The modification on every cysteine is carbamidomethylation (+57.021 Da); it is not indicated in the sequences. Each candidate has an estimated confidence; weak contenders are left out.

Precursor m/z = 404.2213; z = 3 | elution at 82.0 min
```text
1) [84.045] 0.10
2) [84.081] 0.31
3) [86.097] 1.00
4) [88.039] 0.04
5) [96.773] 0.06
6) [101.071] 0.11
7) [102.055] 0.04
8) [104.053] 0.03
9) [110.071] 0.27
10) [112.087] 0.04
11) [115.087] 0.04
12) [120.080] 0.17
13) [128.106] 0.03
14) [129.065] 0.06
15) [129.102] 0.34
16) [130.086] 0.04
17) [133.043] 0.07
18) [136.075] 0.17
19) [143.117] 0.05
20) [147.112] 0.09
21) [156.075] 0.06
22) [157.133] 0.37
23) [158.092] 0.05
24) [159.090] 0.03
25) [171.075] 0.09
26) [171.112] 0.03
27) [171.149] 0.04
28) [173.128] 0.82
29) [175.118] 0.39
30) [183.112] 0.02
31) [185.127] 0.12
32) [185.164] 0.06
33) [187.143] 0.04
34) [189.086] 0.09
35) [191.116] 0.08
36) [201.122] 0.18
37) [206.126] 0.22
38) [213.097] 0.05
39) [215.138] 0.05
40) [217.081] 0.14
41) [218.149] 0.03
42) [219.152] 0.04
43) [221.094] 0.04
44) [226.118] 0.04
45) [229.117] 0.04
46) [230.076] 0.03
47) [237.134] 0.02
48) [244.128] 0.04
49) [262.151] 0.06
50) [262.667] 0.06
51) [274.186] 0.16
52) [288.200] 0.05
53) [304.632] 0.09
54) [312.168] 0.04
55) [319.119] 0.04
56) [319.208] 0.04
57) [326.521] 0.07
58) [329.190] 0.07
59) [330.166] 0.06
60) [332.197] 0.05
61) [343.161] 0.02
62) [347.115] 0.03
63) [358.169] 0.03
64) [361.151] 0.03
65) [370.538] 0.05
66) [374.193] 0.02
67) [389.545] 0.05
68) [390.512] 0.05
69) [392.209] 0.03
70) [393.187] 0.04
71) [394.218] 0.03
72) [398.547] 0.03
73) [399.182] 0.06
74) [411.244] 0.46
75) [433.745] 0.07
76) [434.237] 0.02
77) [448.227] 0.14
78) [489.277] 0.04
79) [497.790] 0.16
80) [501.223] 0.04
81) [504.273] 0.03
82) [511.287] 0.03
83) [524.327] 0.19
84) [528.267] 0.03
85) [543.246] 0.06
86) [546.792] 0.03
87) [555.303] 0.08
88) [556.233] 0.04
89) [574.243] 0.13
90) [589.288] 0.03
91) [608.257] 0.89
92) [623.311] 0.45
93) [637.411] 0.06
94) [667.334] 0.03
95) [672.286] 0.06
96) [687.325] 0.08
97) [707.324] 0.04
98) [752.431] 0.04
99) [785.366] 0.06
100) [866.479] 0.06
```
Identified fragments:
* 175.118 = y1
* 274.186 = y2
* 411.244 = y3
* 206.126 = y3++
* 524.327 = y4
* 262.667 = y4++
* 637.411 = y5
* 319.208 = y5++
* 752.431 = y6
* 866.479 = y7
* 433.745 = y7++
* 497.790 = y8++
* 332.197 = y8+++
* 555.303 = y9++
* 370.538 = y9+++
* 217.081 = b2
* 574.243 = b5
* 687.325 = b6
* 158.092 = y1-NH3
* 394.218 = y3-NH3
* 489.277 = y8-NH3++
* 546.792 = y9-NH3++
* 556.233 = b5-H2O
* 189.086 = a2
* 398.547 = precursor-NH3+++
* 343.161 = int NDL
* 358.169 = int DKN
* 84.081 = immonium K-NH3
* 86.097 = immonium L/I
* 88.039 = immonium D
* 110.071 = immonium H
* 112.087 = immonium R-NH3
Possible identities:
1. TDKNDLLHVR - 0.99
PTMs: none; Share of listed intensity explained: 41%; Specificity: one end was not made by the enzyme; Order not shown by the fragments: none

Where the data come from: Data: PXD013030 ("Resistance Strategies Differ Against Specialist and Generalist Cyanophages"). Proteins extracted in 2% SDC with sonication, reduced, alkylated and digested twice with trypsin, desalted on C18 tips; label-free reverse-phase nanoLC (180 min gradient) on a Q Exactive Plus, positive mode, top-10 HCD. Sample details: organism: Synechococcus; treatment: cyanophage infection. For digestion, trypsin was used. Fragmentation was carried out by HCD.